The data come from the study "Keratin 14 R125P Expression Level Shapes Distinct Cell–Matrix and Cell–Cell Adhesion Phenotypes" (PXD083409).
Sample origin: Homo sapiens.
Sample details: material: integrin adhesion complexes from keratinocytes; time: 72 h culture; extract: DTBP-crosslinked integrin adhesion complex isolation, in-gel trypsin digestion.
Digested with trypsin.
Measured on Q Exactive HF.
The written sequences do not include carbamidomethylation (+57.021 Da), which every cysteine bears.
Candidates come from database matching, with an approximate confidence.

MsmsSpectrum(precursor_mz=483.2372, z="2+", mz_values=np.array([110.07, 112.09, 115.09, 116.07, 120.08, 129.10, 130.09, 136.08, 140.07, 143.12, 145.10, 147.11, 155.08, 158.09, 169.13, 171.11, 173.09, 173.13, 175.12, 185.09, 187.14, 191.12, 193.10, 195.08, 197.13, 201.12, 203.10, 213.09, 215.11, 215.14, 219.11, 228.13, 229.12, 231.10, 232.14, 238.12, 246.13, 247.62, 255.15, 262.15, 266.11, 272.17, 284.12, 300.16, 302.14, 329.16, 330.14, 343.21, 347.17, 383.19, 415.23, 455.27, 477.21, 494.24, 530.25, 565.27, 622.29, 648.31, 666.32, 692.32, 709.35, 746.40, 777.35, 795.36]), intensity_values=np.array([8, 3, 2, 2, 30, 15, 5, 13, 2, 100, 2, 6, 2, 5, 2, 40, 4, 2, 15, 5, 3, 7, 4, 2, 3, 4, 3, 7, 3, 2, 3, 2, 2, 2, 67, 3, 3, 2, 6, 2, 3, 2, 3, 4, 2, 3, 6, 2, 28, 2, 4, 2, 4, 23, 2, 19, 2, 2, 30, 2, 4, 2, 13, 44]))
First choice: AVETAFN[Deamidated]GR, 0.99
Modifications: deamidation on N7
Elemental formula: C41H64N12O15
Calculated mass: 964.4614 Da
Mass error: -1.6 ppm
Bonds covered: 7 of 8
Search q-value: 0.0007
Protein: EMILIN-1 (EMILIN1, Q9Y6C2)
Taxon: Homo sapiens
Neutral mass: 964.460 Da
Ion assignments: a2+ at 143.12; y2+ at 232.14; y7+ at 795.36; b2+ at 171.11; y6+ at 666.32; immonium F at 120.08; y3+ at 347.17; y4+ at 494.24; y5+ at 565.27; y1+ at 175.12; y7-H2O+ at 777.35; AF-CO internal at 191.12; ET-H2O internal at 213.09; y3-NH3+ at 330.14; y1-NH3+ at 158.09; VE-CO internal at 201.12; b3+ at 300.16; TA internal at 173.09; y4-NH3+ at 477.21; ETA-H2O internal at 284.12; AF internal at 219.11; immonium R-NH3 at 112.09; y3-H2O+ at 329.16; y2-NH3+ at 215.11; ET-CO internal at 203.10; VE internal at 229.12; ET internal at 231.10; b4-H2O+ at 383.19; ETA internal at 302.14; TA-H2O internal at 155.08; y6-H2O+ at 648.31; y4++ at 247.62; TA-CO internal at 145.10